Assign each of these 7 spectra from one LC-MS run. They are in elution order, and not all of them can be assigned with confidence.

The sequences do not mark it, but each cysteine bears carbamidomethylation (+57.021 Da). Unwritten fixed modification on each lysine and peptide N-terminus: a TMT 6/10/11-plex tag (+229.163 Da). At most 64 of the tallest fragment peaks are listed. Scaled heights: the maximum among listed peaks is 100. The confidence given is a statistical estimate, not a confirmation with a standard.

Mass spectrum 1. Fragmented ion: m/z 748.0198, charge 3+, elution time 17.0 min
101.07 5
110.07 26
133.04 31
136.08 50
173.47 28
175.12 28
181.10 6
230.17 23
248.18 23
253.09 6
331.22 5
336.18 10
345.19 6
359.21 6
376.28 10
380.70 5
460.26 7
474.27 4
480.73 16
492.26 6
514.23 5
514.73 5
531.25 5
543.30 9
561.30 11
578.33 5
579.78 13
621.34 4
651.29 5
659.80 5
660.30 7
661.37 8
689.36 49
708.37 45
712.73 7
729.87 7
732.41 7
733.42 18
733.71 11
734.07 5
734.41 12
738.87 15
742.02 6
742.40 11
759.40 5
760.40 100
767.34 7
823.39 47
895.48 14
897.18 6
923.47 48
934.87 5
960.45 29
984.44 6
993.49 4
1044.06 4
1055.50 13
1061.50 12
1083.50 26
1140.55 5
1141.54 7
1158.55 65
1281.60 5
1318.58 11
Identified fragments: 175.12 [y1 +R]; 181.10 [y3++ +AD]; 474.27 [y4 +L]; 621.34 [y5 +F]; 708.37 [y6 +S]; 823.39 [y7 +D]; 960.45 [y8 +H]; 480.73 [y8++]; 1061.50 [y9 +T]; 531.25 [y9++]; 1158.55 [y10 +P]; 579.78 [y10++]; 1318.58 [y11 +C]; 659.80 [y11++]; 359.21 [b1 +E]; 460.26 [b2 +T]; 561.30 [b3 +T]; 689.36 [b4 +Q]; 760.40 [b5 +A]; 923.47 [b6 +Y]; 1083.50 [b7 +C]; 1281.60 [b9 +PT]; 767.34 [b11++ +HD]; 1140.55 [y10-H2O]; 651.29 [y11-NH3++]; 543.30 [b3-H2O]; 331.22 [a1]; 661.37 [a4]; 895.48 [a6]; 1055.50 [a7]; 742.02 [parent-NH3+++]; 253.09 [int HD]; 101.07 [imm. Q]; 110.07 [imm. H]; 133.04 [imm. C(cam)]; 136.08 [imm. Y]; 230.17 [intact tag]; 660.30 [y11++ iso1]
Best match: ETTQAYCPTHDSFLADR as its M+1 isotope
Confidence in the match: almost certain, 99%

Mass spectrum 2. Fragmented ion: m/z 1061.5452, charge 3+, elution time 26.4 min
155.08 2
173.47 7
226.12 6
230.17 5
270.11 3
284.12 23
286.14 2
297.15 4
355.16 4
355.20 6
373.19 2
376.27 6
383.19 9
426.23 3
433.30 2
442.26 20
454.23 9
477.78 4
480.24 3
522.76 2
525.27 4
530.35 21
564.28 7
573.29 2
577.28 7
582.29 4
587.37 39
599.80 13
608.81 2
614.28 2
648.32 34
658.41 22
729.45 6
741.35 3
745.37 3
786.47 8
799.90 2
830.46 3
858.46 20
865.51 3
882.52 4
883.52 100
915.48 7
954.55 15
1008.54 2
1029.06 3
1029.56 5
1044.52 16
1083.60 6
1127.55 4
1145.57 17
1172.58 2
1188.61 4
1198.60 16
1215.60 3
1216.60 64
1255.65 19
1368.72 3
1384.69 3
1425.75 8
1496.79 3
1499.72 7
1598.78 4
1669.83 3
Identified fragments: 376.27 [y1 +K]; 433.30 [y2 +G]; 530.35 [y3 +P]; 587.37 [y4 +G]; 658.41 [y5 +A]; 729.45 [y6 +A]; 786.47 [y7 +G]; 883.52 [y8 +P]; 442.26 [y8++]; 954.55 [y9 +A]; 477.78 [y9++]; 1083.60 [y10 +E]; 1255.65 [y12 +GD]; 1368.72 [y13 +L]; 1425.75 [y14 +G]; 1496.79 [y15 +A]; 577.28 [b3 +DTM]; 648.32 [b4 +A]; 745.37 [b5 +P]; 858.46 [b6 +I]; 915.48 [b7 +G]; 1044.52 [b8 +E]; 1145.57 [b9 +T]; 1216.60 [b10 +A]; 1127.55 [b9-H2O]; 830.46 [a6]; 1188.61 [a10]; 155.08 [int PG]; 226.12 [int APG]; 286.14 [int TAP(ox)]; 297.15 [int APGA]; 355.16 [int EAPG]; 230.17 [intact tag]
Best match: DTMAPIGETAP(ox)ADVAAGLGDEAPGAAGPGK as its M+1 isotope
Confidence in the match: almost certain, 99%

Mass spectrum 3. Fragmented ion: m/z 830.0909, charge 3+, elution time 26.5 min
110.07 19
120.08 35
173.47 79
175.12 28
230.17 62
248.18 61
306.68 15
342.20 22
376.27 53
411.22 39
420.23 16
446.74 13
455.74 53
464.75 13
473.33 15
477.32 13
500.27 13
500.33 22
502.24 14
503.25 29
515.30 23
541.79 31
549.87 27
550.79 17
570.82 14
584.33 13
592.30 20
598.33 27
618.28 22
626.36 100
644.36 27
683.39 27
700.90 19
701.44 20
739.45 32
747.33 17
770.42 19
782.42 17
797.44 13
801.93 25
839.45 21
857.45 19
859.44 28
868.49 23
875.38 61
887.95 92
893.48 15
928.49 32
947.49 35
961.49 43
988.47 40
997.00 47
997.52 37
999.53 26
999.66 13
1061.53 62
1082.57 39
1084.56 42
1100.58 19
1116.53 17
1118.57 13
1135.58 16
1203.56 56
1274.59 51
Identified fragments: 175.12 [y1 +R]; 503.25 [y4 +QEA]; 618.28 [y5 +D]; 747.33 [y6 +E]; 875.38 [y7 +Q]; 988.47 [y8 +I]; 1116.53 [y9 +Q]; 1203.56 [y10 +S]; 1274.59 [y11 +A]; 515.30 [b3 +DIG]; 683.39 [b5 +PA]; 770.42 [b6 +S]; 857.45 [b7 +S]; 928.49 [b8 +A]; 999.53 [b9 +A]; 1100.58 [b10 +T]; 839.45 [b7-H2O]; 1082.57 [b10-H2O]; 230.17 [intact tag]
Best match: DIGPASSAATLASQIQEDQEAR as its M+1 isotope
Confidence in the match: almost certain, 99%

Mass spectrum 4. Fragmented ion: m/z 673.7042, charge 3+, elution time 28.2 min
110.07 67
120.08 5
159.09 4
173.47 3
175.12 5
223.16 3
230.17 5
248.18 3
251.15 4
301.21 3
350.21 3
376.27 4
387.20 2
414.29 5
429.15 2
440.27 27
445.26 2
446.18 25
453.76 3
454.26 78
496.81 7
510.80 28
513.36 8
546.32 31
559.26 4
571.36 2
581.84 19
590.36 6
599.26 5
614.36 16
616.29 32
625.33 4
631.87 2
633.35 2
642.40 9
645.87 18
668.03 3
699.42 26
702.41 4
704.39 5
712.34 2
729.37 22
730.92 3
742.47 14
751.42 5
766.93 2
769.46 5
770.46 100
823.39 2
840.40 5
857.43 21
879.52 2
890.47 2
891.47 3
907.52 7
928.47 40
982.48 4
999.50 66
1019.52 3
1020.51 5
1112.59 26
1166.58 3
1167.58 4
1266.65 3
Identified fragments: 175.12 [y1 +R]; 446.18 [y3 +E(-h2o)C]; 559.26 [y4 +L]; 616.29 [y5 +G]; 729.37 [y6 +L]; 857.43 [y7 +Q]; 928.47 [y8 +A]; 999.50 [y9 +A]; 1112.59 [y10 +L]; 625.33 [y11++ +H]; 301.21 [b1 +A]; 414.29 [b2 +L]; 513.36 [b3 +V]; 642.40 [b4 +E]; 699.42 [b5 +G]; 770.46 [b6 +A]; 907.52 [b7 +H]; 454.26 [b7++]; 510.80 [b8++ +L]; 546.32 [b9++ +A]; 581.84 [b10++ +A]; 645.87 [b11++ +Q]; 702.41 [b12++ +L]; 730.92 [b13++ +G]; 429.15 [y3-NH3]; 599.26 [y5-NH3]; 712.34 [y6-NH3]; 840.40 [y7-NH3]; 982.48 [y9-NH3]; 445.26 [b7-H2O++]; 742.47 [a6]; 879.52 [a7]; 668.03 [parent-NH3+++]; 223.16 [int HL-CO]; 251.15 [int HL]; 110.07 [imm. H]; 230.17 [intact tag]
Best match: ALVEGAHLAAQLGLE(-h2o)CR
Confidence in the match: highly likely, 90%

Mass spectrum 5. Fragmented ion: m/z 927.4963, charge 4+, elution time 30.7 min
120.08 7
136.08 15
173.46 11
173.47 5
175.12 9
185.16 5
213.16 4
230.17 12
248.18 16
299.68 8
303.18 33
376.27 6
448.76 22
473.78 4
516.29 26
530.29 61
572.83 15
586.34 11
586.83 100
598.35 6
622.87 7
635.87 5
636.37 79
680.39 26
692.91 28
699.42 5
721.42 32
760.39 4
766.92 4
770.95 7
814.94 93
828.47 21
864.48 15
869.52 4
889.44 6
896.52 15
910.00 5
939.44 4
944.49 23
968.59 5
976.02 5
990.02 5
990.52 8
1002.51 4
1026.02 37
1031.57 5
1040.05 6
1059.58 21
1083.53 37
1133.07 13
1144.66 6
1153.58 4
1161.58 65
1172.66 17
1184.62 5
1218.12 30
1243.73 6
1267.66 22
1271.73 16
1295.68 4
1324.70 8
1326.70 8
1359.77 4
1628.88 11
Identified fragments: 175.12 [y1 +R]; 303.18 [y3 +GA]; 760.39 [y7]; 889.44 [y8 +E]; 1002.51 [y9 +I]; 1359.77 [y10 +K]; 680.39 [y10++]; 1628.88 [y13 +PGD]; 814.94 [y13++]; 864.48 [y14++ +V]; 944.49 [y15++ +C]; 1026.02 [y16++ +Y]; 1083.53 [y17++ +D]; 1133.07 [y18++ +V]; 1161.58 [y19++ +G]; 1218.12 [y20++ +L]; 1267.66 [y21++ +V]; 598.35 [b3 +RPD]; 299.68 [b3++]; 896.52 [b6 +LAN]; 448.76 [b6++]; 1059.58 [b7 +Y]; 530.29 [b7++]; 1172.66 [b8 +I]; 586.83 [b8++]; 1271.73 [b9 +V]; 636.37 [b9++]; 692.91 [b10++ +L]; 721.42 [b11++ +G]; 770.95 [b12++ +V]; 828.47 [b13++ +D]; 910.00 [b14++ +Y]; 990.02 [b15++ +C]; 1144.66 [a8]; 1243.73 [a9]; 185.16 [int IV-CO]; 213.16 [int IV]; 136.08 [imm. Y]; 230.17 [intact tag]; 990.52 [b15++ iso1]
Best match: RPDLANYIVLGVDYCVPGDKIELQTDGAR as its M+1 isotope
Confidence in the match: almost certain, 98%

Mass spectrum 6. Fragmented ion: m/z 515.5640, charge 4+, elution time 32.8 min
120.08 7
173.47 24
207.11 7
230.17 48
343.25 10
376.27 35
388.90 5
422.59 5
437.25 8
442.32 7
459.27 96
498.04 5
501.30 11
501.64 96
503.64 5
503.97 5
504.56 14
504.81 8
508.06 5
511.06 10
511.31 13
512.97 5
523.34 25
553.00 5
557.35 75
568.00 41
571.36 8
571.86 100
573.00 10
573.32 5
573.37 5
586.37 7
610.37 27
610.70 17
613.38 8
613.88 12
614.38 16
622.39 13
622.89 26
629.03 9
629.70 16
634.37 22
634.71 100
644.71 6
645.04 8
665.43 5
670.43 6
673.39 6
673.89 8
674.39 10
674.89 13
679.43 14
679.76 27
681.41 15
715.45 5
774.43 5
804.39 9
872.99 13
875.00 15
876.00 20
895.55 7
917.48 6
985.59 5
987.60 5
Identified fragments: no ion series assigned
Best match: no peptide assigned

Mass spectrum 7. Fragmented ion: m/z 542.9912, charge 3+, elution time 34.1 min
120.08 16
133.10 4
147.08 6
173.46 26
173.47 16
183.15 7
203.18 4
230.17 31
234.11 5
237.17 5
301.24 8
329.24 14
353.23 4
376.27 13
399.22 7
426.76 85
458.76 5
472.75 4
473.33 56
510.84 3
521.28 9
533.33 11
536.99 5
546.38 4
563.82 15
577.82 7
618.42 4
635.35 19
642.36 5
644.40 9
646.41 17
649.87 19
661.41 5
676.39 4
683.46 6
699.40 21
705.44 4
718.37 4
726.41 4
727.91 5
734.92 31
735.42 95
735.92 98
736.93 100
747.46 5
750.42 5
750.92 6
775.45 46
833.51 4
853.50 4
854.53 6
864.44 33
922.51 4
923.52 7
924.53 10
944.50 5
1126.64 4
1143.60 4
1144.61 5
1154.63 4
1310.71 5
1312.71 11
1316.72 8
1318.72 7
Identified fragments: no ion series assigned
Best match: not identified

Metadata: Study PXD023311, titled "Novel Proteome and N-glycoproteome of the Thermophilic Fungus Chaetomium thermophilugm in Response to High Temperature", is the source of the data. Taxonomy: Thermochaetoides thermophila. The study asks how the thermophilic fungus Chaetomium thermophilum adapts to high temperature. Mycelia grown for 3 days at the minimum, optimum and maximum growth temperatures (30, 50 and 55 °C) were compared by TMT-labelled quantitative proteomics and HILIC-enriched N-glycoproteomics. Conditions of this sample: strain: CGMCC 3.17990; material: mycelium; medium: CCM medium; time: 3 days growth; temperature: 30, 50 and 55 °C mixed in one TMT set; fraction: 7. The proteins underwent trypsin digestion. Recorded with HCD fragmentation (instrument: Q Exactive Plus).